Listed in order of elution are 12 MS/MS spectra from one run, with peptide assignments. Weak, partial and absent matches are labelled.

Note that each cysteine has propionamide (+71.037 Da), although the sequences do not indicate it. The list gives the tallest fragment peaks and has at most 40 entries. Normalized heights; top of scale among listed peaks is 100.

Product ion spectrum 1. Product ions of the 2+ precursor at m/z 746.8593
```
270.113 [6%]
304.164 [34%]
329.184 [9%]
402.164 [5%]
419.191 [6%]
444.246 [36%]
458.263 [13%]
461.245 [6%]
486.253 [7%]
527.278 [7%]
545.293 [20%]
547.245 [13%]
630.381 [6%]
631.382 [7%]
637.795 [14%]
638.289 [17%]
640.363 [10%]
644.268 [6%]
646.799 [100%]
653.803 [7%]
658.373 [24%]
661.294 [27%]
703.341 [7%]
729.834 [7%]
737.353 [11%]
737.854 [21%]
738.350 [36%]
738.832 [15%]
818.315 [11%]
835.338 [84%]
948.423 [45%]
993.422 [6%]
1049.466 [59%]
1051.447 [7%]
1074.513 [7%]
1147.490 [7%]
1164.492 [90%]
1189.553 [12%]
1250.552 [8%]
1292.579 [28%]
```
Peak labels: 304.164 (y2), 419.191 (y3), 547.245 (y4), 661.294 (y5), 835.338 (y6), 948.423 (y7), 1049.466 (y8), 1164.492 (y9), 1292.579 (y10), 646.799 (y10^2), 703.341 (y11^2), 444.246 (b4), 545.293 (b5), 658.373 (b6), 1074.513 (b9), 1189.553 (b10), 402.164 (y3-17), 644.268 (y5-17), 818.315 (y6-17), 637.795 (y10-18^2), 638.289 (y10-17^2), 527.278 (b5-18), 640.363 (b6-18), 630.381 (a6), 737.854 (parent-18^2), 738.350 (parent-17^2), 458.263 (int IKDT)
Putative IDs: {"SIKDTICNQDER": "almost certain"}
Mods: only the fixed ones
Formula: C59H101N19O24S
Calculated monoisotopic mass: 1491.6988 Da
Protein's organism: Homo sapiens
Neutral mass: 1491.704 Da
Stretches of unproven order: E11-R12

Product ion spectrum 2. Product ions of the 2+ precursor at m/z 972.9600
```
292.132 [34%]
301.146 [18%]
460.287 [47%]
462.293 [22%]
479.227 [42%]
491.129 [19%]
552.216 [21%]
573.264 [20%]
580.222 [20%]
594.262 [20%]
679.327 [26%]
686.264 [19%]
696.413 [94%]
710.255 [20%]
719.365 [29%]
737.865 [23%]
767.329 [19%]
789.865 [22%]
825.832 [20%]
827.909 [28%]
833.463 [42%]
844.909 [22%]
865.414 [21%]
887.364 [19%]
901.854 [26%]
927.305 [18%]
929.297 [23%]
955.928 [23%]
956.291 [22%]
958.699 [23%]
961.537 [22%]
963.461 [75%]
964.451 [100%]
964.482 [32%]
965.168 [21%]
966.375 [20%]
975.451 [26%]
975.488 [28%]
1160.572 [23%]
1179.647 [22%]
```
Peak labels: 460.287 (y4), 696.413 (y6), 833.463 (y7), 961.537 (y8), 1179.647 (y10), 292.132 (b2), 580.222 (b4), 966.375 (b8-18), 964.451 (parent-17^2)
Putative IDs: {"YQCNEGFAQHHVATIR": "highly likely"}
Mods: only the fixed ones
Formula: C84H125N27O25S
Calculated monoisotopic mass: 1943.9061 Da
Protein's organism: Homo sapiens
Neutral mass: 1943.905 Da
Stretches of unproven order: Y1-Q2, C3-N4, E5-G6, F7-A8, H11-V12, A13-R16

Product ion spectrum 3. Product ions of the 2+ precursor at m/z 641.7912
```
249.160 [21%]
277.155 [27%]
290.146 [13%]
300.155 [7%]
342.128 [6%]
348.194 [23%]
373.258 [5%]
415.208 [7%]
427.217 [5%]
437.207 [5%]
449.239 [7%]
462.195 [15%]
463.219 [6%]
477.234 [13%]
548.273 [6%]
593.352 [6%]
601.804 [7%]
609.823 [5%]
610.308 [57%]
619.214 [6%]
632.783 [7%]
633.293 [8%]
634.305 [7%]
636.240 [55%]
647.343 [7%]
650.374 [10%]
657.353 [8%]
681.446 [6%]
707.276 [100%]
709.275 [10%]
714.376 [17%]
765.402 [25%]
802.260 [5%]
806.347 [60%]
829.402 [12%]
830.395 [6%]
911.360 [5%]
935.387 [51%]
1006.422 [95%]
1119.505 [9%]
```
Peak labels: 290.146 (y2), 462.195 (y4), 636.240 (y5), 707.276 (y6), 806.347 (y7), 935.387 (y8), 1006.422 (y9), 1119.505 (y10), 277.155 (b2), 348.194 (b3), 477.234 (b4), 647.343 (b6), 619.214 (y5-17), 249.160 (a2), 449.239 (a4), 632.783 (parent-18^2), 300.155 (int AEV)
Putative IDs: {"YLAEVACGDDR": "almost certain"}
Mods: only the fixed ones
Formula: C53H83N15O20S
Calculated monoisotopic mass: 1281.5660 Da
Protein's organism: Homo sapiens
Neutral mass: 1281.568 Da
Stretches of unproven order: G8-D9, D10-R11

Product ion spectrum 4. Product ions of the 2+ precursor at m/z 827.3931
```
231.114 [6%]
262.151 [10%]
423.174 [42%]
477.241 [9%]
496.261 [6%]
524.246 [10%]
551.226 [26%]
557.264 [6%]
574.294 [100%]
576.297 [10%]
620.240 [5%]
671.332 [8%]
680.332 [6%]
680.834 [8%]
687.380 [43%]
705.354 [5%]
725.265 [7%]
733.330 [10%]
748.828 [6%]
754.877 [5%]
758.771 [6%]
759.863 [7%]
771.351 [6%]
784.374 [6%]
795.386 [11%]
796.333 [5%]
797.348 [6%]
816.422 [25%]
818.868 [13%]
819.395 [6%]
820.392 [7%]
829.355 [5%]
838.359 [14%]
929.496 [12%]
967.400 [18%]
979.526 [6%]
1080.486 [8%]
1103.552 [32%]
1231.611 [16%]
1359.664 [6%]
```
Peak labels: 262.151 (y2), 477.241 (y4), 574.294 (y5), 687.380 (y6), 816.422 (y7), 929.496 (y8), 1103.552 (y9), 1231.611 (y10), 1359.664 (y11), 680.332 (y11^2), 423.174 (b3), 551.226 (b4), 838.359 (b6), 967.400 (b7), 1080.486 (b8), 557.264 (y5-17), 671.332 (y11-18^2), 231.114 (b2-64), 795.386 (parent-64^2), 818.868 (parent-17^2), 680.834 (y11^2 iso1)
Putative IDs: {"M[Oxidation]FQQCLELPSQSR": "almost certain"}
Mods: oxidation on M1
Formula: C69H112N20O23S2
Calculated monoisotopic mass: 1652.7651 Da
Protein's organism: Homo sapiens
Neutral mass: 1652.772 Da
Stretches of unproven order: M1-F2, S10-Q11, S12-R13

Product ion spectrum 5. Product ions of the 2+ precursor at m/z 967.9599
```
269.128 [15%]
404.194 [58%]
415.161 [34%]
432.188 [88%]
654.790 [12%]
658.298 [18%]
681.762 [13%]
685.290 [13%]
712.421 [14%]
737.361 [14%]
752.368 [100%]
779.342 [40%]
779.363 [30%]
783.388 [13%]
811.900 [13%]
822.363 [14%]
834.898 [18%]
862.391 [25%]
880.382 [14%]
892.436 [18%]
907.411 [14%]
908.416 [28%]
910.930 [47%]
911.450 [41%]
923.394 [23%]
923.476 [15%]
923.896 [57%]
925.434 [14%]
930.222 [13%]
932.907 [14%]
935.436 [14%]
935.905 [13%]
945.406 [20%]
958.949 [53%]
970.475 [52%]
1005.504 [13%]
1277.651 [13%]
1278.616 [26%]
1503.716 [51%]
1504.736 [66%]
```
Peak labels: 779.363 (y6), 892.436 (y7), 1005.504 (y8), 1278.616 (y11), 1503.716 (y13), 752.368 (y13^2), 910.930 (y16^2), 269.128 (b3), 432.188 (b4), 415.161 (b4-17), 404.194 (a4), 958.949 (parent-18^2)
Putative IDs: {"NPGYPQSEGLLGECMIR": "highly likely"}
Mods: only the fixed ones
Formula: C82H131N23O27S2
Calculated monoisotopic mass: 1933.9026 Da
Protein's organism: Homo sapiens
Neutral mass: 1933.905 Da
Stretches of unproven order: P2-G3, P5-Q6, S7-G9, G12-R17

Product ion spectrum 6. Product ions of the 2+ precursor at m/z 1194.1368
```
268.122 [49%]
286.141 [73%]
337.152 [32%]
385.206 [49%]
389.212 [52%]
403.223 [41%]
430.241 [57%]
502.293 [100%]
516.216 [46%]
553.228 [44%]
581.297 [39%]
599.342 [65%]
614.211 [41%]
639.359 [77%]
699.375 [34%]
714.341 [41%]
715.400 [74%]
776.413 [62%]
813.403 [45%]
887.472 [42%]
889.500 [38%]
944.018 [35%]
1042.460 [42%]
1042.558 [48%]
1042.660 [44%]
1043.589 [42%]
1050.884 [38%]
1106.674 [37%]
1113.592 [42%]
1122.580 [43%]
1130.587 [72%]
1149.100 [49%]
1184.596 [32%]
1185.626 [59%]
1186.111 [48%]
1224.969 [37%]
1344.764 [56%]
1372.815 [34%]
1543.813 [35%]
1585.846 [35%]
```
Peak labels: 389.212 (y3), 639.359 (y5), 776.413 (y6), 889.500 (y7), 1543.813 (y15), 1042.558 (y20^2), 403.223 (b4), 502.293 (b5), 715.400 (b7), 286.141 (b3-18), 385.206 (b4-18), 1185.626 (parent-17^2)
Putative IDs: {"TTTVVNVEGDALGAGILHHLNQK": "highly likely"}
Mods: none
Formula: C103H171N31O34
Calculated monoisotopic mass: 2386.2605 Da
Protein's organism: Homo sapiens
Neutral mass: 2386.259 Da
Stretches of unproven order: N6-V7, G9-I16, H19-L20, N21-K23

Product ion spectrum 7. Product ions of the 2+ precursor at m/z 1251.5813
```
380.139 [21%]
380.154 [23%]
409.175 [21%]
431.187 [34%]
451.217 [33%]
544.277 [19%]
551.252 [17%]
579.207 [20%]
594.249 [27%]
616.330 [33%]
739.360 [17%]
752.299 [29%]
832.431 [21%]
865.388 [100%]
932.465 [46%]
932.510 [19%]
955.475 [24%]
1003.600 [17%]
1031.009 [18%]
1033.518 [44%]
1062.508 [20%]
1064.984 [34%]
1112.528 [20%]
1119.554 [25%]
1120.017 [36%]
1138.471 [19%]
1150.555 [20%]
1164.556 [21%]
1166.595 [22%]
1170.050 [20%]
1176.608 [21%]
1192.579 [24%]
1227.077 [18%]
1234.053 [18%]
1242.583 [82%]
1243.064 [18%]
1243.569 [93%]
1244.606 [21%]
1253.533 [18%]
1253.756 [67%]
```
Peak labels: 616.330 (y6), 932.465 (y9), 1033.518 (y10), 1164.556 (y11), 1170.050 (y23^2), 380.139 (b3), 594.249 (b5), 752.299 (b7), 865.388 (b8), 1138.471 (b11), 1242.583 (parent-18^2), 1243.064 (parent-17^2)
Putative IDs: {"YTDVDTGLGTDLSMTTQSGDLPSK": "highly likely"}
Mods: none
Formula: C104H168N26O43S
Calculated monoisotopic mass: 2501.1479 Da
Protein's organism: Homo sapiens
Neutral mass: 2501.148 Da
Stretches of unproven order: T2-D3, V4-D5, T6-G7, G9-D11, L12-S13, T16-S18, G19-K24

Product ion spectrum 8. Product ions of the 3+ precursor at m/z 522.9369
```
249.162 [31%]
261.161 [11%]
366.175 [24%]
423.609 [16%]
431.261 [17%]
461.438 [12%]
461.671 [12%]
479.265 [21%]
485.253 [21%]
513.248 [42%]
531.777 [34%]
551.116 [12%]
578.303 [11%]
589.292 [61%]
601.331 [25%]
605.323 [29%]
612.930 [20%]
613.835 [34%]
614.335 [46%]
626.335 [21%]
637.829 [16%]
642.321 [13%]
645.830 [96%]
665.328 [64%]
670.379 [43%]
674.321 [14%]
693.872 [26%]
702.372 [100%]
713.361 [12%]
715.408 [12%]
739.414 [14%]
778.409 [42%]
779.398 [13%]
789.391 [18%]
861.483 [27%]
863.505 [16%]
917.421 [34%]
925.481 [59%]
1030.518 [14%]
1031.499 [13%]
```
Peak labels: 431.261 (y4), 578.303 (y5), 665.328 (y6), 778.409 (y7), 925.481 (y8), 531.777 (y9^2), 589.292 (y10^2), 645.830 (y11^2), 702.372 (y12^2), 642.321 (b5), 789.391 (b6), 601.331 (y6-64), 861.483 (y8-64), 249.162 (a2), 614.335 (a5), 261.161 (int FL), 366.175 (int LDH), 479.265 (int LLDH), 485.253 (int HFLS), 513.248 (int LDHF)
Putative IDs: {"YLLDHFLSM[Oxidation]GINK": "almost certain"}
Mods: oxidation on M9
Formula: C72H111N17O20S
Calculated monoisotopic mass: 1565.7912 Da
Protein's organism: Homo sapiens
Neutral mass: 1565.789 Da
Stretches of unproven order: G10-K13

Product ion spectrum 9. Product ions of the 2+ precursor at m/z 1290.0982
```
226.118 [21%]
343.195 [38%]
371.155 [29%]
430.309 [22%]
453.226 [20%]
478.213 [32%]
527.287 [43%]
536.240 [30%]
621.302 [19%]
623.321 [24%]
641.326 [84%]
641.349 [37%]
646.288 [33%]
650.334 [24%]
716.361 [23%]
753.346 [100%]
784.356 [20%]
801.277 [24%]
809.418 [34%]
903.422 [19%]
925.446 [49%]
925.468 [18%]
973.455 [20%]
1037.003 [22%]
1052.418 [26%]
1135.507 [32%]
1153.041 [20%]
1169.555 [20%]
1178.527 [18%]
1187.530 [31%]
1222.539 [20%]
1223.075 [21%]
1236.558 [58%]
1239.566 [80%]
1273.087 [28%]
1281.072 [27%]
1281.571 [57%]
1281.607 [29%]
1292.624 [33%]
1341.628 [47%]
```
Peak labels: 478.213 (y5), 753.346 (y7), 343.195 (b3), 527.287 (b5), 641.326 (b6), 809.418 (b8), 1239.566 (b12), 623.321 (b6-18), 1222.539 (b12-17), 1281.571 (parent-17^2), 226.118 (int QP), 371.155 (int PADS), 716.361 (int PETLFQ)
Putative IDs: {"TLQPSNPADSNNPETLFQFSDSVA": "highly likely"}
Mods: none
Formula: C111H167N29O42
Calculated monoisotopic mass: 2578.1823 Da
Protein's organism: Homo sapiens
Neutral mass: 2578.182 Da
Stretches of unproven order: T1-Q3, P4-S5, P7-A8, D9-N12, P13-F17, Q18-F19, S20-A24

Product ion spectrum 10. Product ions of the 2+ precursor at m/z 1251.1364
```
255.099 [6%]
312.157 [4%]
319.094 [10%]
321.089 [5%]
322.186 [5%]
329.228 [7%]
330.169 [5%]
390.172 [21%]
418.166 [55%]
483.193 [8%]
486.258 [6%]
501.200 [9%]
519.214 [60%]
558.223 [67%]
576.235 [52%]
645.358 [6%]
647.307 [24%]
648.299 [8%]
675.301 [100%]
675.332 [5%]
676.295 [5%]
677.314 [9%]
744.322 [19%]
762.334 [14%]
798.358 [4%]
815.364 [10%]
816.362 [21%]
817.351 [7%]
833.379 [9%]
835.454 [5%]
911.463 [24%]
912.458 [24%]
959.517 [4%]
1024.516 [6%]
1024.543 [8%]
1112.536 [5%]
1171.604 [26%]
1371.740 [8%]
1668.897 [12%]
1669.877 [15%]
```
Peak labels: 322.186 (y2), 911.463 (y8), 1024.543 (y9), 1171.604 (y10), 1371.740 (y12), 1668.897 (y15), 319.094 (b2), 418.166 (b3), 519.214 (b4), 576.235 (b5), 675.301 (b6), 762.334 (b7), 833.379 (b8), 255.099 (b2-64), 501.200 (b4-18), 558.223 (b5-18), 744.322 (b7-18), 815.364 (b8-18), 1112.536 (b11-18), 390.172 (a3), 647.307 (a6), 312.157 (int EVT-18), 330.169 (int EVT), 645.358 (int PTVTVF), 912.458 (y8 iso1)
Putative IDs: {"[Acetyl]-M[Oxidation]EVTGVSAPTVTVFISSSLNTFR": "almost certain"}
Mods: acetylation on the N-terminus and oxidation on M1
Formula: C110H177N27O37S
Calculated monoisotopic mass: 2500.2519 Da
Protein's organism: Homo sapiens
Neutral mass: 2500.258 Da
Stretches of unproven order: M1-E2, P9-V11, T12-V13, S16-T21, F22-R23

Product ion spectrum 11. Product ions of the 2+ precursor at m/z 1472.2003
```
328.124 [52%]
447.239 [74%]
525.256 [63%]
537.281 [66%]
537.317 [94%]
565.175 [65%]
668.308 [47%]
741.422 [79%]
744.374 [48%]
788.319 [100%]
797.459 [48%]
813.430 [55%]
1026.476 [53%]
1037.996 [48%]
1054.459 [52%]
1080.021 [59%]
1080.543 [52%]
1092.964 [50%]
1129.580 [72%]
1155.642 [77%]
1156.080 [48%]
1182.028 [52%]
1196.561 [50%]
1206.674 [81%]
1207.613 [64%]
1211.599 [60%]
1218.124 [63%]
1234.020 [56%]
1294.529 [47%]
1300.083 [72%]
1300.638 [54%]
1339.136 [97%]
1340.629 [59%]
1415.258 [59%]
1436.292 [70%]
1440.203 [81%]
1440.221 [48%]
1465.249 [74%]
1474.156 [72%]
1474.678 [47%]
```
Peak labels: 1080.543 (y9), 1300.638 (y24^2), 668.308 (b7), 1440.203 (parent-64^2)
Putative IDs: {"MPDGPVALEESYSAVM[Oxidation]GIVSEVEQYVK": "about even"}
Neutral mass: 2942.386 Da

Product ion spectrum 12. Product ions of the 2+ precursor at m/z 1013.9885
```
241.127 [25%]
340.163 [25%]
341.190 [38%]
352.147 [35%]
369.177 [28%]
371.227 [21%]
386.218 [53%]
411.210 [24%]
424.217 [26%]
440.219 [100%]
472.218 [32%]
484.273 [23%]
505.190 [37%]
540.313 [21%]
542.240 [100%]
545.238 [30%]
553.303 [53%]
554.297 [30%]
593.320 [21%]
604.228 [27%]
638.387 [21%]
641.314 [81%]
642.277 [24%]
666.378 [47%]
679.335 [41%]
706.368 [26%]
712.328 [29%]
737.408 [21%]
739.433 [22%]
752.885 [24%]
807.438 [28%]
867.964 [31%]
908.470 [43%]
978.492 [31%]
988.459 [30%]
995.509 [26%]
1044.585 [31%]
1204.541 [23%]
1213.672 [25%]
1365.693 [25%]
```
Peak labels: 988.459 (y8), 542.240 (b5), 641.314 (b6), 807.438 (b8-18)
Putative IDs: {"[Acetyl]-ADLEAVLADVSYLM[Oxidation]AMEK": "less likely", "[Acetyl]-ADLEAVLADVSYLMAM[Oxidation]EK": "less likely"}
The doubt is over which residue is modified.
Neutral mass: 2025.962 Da

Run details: Source organism: Homo sapiens. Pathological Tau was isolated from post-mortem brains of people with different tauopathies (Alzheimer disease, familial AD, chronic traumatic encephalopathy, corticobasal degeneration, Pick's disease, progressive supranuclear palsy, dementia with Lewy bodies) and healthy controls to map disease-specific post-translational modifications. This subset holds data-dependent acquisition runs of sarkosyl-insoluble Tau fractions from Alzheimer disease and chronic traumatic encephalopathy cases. Conditions of this sample: material: cerebral cortex; clinical group: chronic traumatic encephalopathy; extract: sarkosyl-insoluble fraction. Digestion protease: trypsin. Spectra were acquired on timsTOF Pro.